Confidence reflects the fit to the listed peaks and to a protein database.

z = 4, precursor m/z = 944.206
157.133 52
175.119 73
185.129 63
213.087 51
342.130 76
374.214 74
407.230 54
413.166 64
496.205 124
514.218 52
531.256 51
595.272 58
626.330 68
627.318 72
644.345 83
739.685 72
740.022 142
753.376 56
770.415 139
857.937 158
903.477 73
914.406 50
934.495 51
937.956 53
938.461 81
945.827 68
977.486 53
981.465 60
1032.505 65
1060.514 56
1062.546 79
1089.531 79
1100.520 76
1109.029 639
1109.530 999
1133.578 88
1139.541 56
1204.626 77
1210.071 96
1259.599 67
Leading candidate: ALMNTLPEDATVVSDPGTSC[+57.0215]PYFSAYYQLPRPGR
Conf.: strong, 90%
Share of listed intensity explained: 73%
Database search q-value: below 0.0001
Taxon: Ruegeria pomeroyi
Residues whose order the peaks leave open: A1-L2, M3-T5, P7-V12, S14-D15, G17-T18, P21-G33
Identified fragments: a2 157.133; y1 175.119; b2 185.129; int(DP) 213.087; int(PED) 342.130; int(PEDA) 413.166; int(PEDAT) 514.218; b5 531.256; b6-H2O 626.330; b6-NH3 627.318; b6 644.345; y19+++ 739.685; y19+++ isotope 740.022; y14++ 857.937; y15++ 937.956; y15++ isotope 938.461; y16++ 981.465; y18++ 1060.514; y19-NH3++ 1100.520; y19++ 1109.029; y19++ isotope 1109.530; b11-H2O 1139.541; y21++ 1210.071; y22++ 1259.599

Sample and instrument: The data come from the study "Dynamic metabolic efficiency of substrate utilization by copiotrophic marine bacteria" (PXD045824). Species in the dataset: Alteromonas macleodii and Ruegeria pomeroyi DSS-3. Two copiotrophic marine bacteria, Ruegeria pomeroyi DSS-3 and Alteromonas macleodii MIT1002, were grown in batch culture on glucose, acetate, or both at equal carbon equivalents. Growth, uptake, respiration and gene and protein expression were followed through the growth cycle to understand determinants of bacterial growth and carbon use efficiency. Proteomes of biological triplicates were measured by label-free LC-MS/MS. Sample details: strain: DSS-3; material: cells; medium: glucose + acetate. Protein cleavage by trypsin. Measurements were performed with Orbitrap Fusion as the instrument.